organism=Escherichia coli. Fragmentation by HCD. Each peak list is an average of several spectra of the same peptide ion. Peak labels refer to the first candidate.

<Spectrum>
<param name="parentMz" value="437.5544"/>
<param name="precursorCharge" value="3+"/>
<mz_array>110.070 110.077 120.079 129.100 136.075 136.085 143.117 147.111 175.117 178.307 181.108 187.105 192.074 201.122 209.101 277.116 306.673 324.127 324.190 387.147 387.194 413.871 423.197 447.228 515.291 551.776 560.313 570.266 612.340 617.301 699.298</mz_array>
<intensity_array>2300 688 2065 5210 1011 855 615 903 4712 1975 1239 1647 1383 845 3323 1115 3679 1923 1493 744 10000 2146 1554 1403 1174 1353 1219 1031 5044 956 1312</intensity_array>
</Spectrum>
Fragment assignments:
m/z 110.07: imm. H
m/z 120.08: imm. F
m/z 175.12: y1
m/z 181.11: a2
m/z 209.10: b2
m/z 277.12: FE internal
m/z 306.67: y5^2+
m/z 324.13: b3
m/z 387.19: y3
m/z 413.87: y10^3+
m/z 423.20: b4
m/z 515.29: y4
m/z 551.78: y9^2+
m/z 570.27: b5
m/z 612.34: y5
m/z 699.30: b6
Match: AHDVFEPKPDR, probability 0.99
Mods: none; Formula: C58H87N17O18; Monoisotopic mass: 1309.6415 Da; Explained intensity: 68%; Order taken from the database: P9-D10